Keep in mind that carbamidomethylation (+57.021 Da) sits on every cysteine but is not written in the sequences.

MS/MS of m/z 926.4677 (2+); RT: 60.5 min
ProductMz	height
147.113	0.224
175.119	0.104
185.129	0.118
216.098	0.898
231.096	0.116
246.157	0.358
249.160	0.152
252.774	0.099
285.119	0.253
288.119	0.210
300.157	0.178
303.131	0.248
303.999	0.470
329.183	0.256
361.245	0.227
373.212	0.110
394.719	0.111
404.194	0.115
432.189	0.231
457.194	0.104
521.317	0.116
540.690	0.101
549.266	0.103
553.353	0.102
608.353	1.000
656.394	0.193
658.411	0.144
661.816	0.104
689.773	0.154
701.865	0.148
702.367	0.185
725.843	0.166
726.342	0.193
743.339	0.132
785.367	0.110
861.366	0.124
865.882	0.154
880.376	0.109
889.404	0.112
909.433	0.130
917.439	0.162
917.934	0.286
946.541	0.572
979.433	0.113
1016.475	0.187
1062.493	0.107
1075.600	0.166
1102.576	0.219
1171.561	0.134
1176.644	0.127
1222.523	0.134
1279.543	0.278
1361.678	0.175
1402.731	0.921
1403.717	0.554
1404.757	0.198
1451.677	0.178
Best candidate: SQSFPETEPQLPPAPAR
Estimated probability: 0.99
Modified residues: none
Theoretical neutral mass: 1850.9163 Da
Cleavages seen: 9 of 16
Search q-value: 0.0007
Organism: Bos taurus
Precursor neutral mass: 1850.921 Da
What each peak is: 175.119 y1, 246.157 y2, 608.353 y6, 946.541 y9, 1075.600 y10, 1176.644 y11, 1402.731 y13, 701.865 y13 2+, 216.098 b2, 303.131 b3, 285.119 b3-H2O, 432.189 b4-H2O, 457.194 int. PETE, 702.367 y13 2+ iso1

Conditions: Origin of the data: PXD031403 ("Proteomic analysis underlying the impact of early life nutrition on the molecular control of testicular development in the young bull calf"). Origin (species): Bos taurus. Conditions of this sample: material: testes parenchyma. For digestion, trypsin was used. Run on Q Exactive, fragmented with HCD.